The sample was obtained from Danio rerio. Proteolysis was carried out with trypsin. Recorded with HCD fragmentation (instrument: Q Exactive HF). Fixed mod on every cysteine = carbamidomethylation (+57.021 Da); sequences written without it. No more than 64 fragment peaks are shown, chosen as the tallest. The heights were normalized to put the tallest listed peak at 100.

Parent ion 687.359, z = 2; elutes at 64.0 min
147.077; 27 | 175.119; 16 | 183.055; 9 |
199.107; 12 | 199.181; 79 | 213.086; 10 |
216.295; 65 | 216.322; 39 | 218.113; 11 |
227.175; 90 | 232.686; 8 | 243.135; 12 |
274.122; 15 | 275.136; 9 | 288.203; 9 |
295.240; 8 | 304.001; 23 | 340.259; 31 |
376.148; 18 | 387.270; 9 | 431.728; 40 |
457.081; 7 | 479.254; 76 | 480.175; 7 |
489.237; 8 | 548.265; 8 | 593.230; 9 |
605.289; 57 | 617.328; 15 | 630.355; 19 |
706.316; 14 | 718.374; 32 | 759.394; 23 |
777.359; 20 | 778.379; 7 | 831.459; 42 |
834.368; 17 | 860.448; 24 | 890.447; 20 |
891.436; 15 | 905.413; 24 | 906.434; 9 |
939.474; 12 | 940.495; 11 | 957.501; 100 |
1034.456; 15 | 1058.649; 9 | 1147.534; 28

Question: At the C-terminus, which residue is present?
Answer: Arginine, written R.

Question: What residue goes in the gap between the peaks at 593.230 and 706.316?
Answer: They sit 113.086 apart, and that matches leucine or isoleucine (L/I) (residue mass 113.084).

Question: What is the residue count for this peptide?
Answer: 11 residues.

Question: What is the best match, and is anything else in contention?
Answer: ILLEAQLECER (prob. 99%)

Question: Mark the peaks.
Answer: {"y1": 175.119, "a2": 199.181, "b2": 227.175, "b3": 340.259, "y4": 593.230, "y5": 706.316, "y6": 834.368, "y7": 905.413, "y8": 1034.456, "y9": 1147.534}

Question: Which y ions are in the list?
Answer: y1, y4, y5, y6, y7, y8 and y9.

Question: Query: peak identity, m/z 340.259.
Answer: You are looking at b3 at m/z 340.259, which corresponds to the first 3 residues (ILL), charge 1+.

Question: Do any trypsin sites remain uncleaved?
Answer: The peptide contains none.